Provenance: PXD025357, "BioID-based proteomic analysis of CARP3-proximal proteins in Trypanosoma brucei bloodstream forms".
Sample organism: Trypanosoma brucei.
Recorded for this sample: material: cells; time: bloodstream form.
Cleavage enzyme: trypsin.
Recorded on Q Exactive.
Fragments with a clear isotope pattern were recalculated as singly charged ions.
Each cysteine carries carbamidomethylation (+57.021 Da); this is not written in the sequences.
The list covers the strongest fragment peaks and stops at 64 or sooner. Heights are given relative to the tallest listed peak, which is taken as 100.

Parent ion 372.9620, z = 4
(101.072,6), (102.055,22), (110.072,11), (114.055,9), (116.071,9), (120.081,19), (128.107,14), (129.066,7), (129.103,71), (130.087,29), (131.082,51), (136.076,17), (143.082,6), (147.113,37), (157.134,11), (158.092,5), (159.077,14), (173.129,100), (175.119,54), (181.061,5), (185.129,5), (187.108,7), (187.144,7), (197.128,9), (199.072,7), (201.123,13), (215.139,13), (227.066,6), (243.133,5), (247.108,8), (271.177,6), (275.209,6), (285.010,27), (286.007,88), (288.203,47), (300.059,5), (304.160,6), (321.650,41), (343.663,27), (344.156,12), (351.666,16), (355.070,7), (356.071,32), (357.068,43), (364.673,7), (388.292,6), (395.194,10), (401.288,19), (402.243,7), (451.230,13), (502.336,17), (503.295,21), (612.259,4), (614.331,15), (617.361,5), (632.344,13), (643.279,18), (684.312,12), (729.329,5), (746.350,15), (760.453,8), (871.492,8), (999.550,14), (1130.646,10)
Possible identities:
1. SISALEQKEDLKK: 99%
Mods: none; Monoisotopic mass: 1487.8195 Da; Precursor mass error: -0.4 ppm; Explained intensity: 28%; Species: Trypanosoma brucei; Residues the ladder does not order: S1-I2, S3-A4, L5-Q7, K8-D10
Fragment matches: 173.129 a2; 129.103 y1-H2O; 147.113 y1; 130.087 y1-NH3; 102.055 E immonium; 999.550 y8-H2O; 201.123 b2; 1130.646 y9; 871.492 y7-NH3; 760.453 y6; 101.072 Q immonium; 275.209 y2; 388.292 y3